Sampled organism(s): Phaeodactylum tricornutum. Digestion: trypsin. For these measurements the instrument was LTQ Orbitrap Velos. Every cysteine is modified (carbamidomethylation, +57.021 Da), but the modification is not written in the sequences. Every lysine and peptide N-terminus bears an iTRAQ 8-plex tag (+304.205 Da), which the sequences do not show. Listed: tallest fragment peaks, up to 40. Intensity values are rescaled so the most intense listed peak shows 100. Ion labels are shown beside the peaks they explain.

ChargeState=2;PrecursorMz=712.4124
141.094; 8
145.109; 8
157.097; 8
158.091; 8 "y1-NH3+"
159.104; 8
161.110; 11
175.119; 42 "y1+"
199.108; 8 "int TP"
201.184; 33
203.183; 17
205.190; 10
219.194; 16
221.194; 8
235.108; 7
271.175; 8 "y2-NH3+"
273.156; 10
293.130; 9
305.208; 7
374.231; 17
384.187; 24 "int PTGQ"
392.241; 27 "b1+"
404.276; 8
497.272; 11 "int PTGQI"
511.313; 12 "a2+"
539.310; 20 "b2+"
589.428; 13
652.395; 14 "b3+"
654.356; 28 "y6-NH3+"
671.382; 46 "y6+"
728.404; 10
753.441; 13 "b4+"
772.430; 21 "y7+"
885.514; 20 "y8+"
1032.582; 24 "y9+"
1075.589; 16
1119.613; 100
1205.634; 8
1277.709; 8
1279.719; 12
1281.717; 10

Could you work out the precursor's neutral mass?
Using (m/z − 1.00728) × 2, the mass is 1422.810 Da.

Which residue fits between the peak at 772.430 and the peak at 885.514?
A gap of 113.084 fits leucine or isoleucine (L/I), residue mass 113.084.

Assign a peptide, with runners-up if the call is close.
1. SFLTPTGQIR (99%)

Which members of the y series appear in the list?
y1, y6, y7, y8 and y9.

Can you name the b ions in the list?
b1, b2, b3 and b4.

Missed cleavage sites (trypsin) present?
None.